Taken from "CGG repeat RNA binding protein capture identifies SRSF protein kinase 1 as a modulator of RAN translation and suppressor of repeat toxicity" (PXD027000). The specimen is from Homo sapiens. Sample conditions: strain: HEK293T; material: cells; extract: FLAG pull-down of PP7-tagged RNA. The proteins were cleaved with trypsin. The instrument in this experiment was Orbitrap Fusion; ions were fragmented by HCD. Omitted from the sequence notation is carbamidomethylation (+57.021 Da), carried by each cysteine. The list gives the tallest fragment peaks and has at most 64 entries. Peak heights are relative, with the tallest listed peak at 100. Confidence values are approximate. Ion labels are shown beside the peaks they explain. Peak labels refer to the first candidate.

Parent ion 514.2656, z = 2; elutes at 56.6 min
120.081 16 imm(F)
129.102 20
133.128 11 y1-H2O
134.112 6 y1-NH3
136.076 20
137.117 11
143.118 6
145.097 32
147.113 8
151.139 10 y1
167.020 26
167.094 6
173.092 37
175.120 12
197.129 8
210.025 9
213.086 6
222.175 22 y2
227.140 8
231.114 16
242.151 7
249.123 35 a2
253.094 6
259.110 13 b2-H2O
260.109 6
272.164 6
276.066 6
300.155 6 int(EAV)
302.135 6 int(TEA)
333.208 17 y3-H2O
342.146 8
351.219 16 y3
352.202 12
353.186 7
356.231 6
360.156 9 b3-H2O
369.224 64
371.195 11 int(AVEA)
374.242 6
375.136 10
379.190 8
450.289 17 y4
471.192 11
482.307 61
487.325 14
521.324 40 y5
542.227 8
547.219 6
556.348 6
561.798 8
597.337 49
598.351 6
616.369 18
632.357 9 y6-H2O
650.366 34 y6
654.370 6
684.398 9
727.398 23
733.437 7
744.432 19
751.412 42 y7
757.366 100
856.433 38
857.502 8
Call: EFTEAVEAK(+4), near certain
Formula: C45H66[2H]4N10O17
Calculated monoisotopic mass: 1026.5171 Da
Precursor error: -0.5 ppm
Intensity explained: 29%
Source protein: Prohibitin 1 (PHB1, P35232)
Location: 178-186
Species: Homo sapiens
Residues the ladder does not order: E1-F2